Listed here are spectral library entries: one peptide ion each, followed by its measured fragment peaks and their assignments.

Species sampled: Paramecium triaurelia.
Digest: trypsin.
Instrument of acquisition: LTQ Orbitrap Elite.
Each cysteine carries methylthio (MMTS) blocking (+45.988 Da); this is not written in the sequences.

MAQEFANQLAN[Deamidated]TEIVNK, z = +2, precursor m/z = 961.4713
101.071 ... 28 (Imm-Q); 129.098 ... 14; 147.113 ... 16 (y1);
175.090 ... 13 (a2); 200.102 ... 12 (internal AQ); 203.086 ... 16 (b2);
244.130 ... 11 (y2-NH3); 258.109 ... 34 (internal QE); 261.156 ... 88 (y2);
329.146 ... 20 (internal AQE); 331.143 ... 57 (b3); 360.224 ... 73 (y3);
388.150 ... 10; 405.177 ... 16 (internal QEF); 432.191 ... 11 (a4);
460.186 ... 59 (b4); 473.308 ... 28 (y4); 476.214 ... 15 (internal AQEF);
579.260 ... 13 (a5); 590.243 ... 9; 602.355 ... 22 (y5);
607.255 ... 24 (b5); 678.292 ... 22 (b6); 703.400 ... 45 (y6);
792.334 ... 12 (b7); 818.426 ... 88 (y7); 889.464 ... 100 (y8);
903.364 ... 16 (b8-NH3); 920.394 ... 25 (b8); 963.529 ... 16;
1002.548 ... 67 (y9); 1016.452 ... 14 (b9-NH3); 1033.477 ... 18 (b9);
1104.515 ... 10 (b10); 1113.581 ... 16 (y10-NH3); 1130.606 ... 26 (y10);
1244.650 ... 60 (y11); 1315.687 ... 60 (y12); 1462.754 ... 40 (y13);
1591.794 ... 19 (y14)
How sure: 99%